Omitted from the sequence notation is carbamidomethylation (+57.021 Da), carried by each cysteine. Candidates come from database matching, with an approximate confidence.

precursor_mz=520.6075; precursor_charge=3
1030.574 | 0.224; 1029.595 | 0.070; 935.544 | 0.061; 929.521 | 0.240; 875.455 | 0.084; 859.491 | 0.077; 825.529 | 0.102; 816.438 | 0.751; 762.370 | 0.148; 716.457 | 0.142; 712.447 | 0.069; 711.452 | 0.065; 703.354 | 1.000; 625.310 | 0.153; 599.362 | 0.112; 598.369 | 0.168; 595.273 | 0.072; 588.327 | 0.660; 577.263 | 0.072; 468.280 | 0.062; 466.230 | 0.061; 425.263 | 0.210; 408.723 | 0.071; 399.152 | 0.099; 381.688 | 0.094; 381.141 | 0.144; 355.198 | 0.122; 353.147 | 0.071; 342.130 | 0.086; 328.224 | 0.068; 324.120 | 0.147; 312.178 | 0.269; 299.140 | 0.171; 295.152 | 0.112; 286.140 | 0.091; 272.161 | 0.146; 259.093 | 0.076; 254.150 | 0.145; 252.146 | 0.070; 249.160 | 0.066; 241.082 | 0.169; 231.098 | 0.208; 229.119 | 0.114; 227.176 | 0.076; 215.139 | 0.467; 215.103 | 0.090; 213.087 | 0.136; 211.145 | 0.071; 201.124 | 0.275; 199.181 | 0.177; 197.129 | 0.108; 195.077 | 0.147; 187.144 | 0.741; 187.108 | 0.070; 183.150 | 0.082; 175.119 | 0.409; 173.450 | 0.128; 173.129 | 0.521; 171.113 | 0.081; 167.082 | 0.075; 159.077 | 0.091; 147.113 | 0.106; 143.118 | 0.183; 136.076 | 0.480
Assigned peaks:
- 136.076: immonium Y
- 143.118: int. GL-CO
- 159.077: int. TG
- 171.113: int. GL
- 175.119: y1
- 187.144: int. LT-CO
- 197.129: int. LT-H2O
- 199.181: int. LI-CO
- 201.124: int. ID-CO
- 215.139: int. LT
- 227.176: int. LI
- 229.119: int. ID
- 231.098: a2
- 241.082: b2-H2O
- 254.150: int. TGL-H2O
- 259.093: b2
- 272.161: int. TGL
- 295.152: y2-NH3
- 312.178: y2
- 328.224: int. LTL
- 342.130: b3-H2O
- 399.152: b4-H2O
- 408.723: y6^2
- 425.263: y3
- 588.327: y4
- 703.354: y5
- 816.438: y6
- 929.521: y7
- 1030.574: y8
Peptide call: EETGLTLIDYIHR
Posterior probability: 99%
Next best: -
Modified residues: none
Elemental formula: C69H110N18O23
Mass error: +1.0 ppm
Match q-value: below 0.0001
From protein: Putative mutator MutT protein (HMPREF0397_2050, D5RFR5)
Measured neutral mass: 1558.801 Da

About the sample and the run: Sampled organism(s): Fusobacterium nucleatum subsp. nucleatum ATCC 23726. The sample was digested using trypsin. Precursors were fragmented using HCD; instrument: Orbitrap Fusion.